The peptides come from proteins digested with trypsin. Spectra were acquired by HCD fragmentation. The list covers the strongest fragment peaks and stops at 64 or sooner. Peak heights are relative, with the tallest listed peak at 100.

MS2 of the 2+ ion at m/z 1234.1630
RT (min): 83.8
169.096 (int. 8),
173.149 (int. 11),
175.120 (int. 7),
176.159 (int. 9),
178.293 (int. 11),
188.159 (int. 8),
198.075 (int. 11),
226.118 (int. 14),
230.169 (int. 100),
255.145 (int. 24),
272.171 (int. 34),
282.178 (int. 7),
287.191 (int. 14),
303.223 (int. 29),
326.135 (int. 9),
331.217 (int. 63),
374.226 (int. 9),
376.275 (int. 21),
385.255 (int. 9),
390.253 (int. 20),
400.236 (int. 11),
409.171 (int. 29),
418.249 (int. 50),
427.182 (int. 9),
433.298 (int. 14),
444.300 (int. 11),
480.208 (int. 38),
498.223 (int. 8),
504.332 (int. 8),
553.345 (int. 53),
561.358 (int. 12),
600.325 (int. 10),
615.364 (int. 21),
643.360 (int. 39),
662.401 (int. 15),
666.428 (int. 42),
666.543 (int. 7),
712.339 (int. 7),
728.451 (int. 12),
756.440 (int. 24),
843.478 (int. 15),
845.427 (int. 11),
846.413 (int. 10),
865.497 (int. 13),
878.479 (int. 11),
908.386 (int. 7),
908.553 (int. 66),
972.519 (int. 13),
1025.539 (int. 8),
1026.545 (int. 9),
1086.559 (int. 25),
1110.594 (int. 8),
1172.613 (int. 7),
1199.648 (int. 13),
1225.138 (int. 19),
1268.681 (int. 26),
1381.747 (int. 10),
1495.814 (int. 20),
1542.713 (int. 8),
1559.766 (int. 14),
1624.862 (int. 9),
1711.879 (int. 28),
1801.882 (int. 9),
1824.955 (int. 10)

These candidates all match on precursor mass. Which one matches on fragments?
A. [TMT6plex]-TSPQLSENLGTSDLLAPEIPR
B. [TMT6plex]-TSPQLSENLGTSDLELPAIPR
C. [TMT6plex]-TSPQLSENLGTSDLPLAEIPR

[TMT6plex]-TSPQLSENLGTSDLELPAIPR, labeled B. Series b and y, matched ions: 21 for A, 23 for B and 21 for C.

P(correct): 99%
Peaks accounted for:
169.096  internal-PA
175.120  y1
226.118  internal-PQ
230.169  whole tag
255.145  y2-NH3
272.171  y2
282.178  internal-LPA
303.223  a1
331.217  b1
385.255  y3
390.253  a2
400.236  b2-H2O
418.249  b2
553.345  y5
615.364  a4
643.360  b4
666.428  y6
728.451  a5
756.440  b5
843.478  b6
908.553  y8
972.519  b7
1025.539  y19++
1086.559  b8
1199.648  b9
1268.681  y12
1381.747  y13
1495.814  y14
1559.766  b13
1624.862  y15
1711.879  y16
1801.882  b15
1824.955  y17